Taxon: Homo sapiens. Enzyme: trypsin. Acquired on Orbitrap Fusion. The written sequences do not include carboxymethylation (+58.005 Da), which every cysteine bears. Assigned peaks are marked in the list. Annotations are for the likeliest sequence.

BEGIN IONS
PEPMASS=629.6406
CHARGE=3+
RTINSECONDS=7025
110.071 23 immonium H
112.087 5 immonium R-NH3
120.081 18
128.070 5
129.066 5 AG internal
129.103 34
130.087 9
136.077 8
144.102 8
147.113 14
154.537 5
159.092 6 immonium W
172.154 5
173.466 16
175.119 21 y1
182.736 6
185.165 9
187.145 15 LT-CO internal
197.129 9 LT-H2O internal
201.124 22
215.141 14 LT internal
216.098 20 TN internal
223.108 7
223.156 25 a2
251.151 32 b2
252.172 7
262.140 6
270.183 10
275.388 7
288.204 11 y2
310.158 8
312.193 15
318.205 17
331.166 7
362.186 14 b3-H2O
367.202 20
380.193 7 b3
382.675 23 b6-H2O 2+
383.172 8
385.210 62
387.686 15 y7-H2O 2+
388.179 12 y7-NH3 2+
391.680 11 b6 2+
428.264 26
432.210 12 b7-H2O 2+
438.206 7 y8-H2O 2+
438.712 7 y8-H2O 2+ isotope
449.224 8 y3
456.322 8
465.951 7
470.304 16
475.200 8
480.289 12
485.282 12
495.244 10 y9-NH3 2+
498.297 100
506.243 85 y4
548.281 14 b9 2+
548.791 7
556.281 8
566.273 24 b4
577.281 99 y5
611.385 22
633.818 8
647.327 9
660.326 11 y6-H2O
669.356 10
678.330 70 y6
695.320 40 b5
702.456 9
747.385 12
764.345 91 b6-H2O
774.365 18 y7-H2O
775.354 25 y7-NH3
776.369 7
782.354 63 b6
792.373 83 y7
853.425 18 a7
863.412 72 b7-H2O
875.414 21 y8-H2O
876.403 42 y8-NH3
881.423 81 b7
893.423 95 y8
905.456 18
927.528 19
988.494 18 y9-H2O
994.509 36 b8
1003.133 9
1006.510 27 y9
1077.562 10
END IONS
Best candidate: HIEWESVLTNTAGCLR
How sure: 99%
Molecular formula: C81H127N23O27S | Bonds covered: 14 of 15 | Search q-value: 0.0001 | Source protein: Catenin delta-1 (CTNND1, O60716) | Location: 520-535 | Precursor neutral mass: 1885.900 Da | Order taken from the database: H1-I2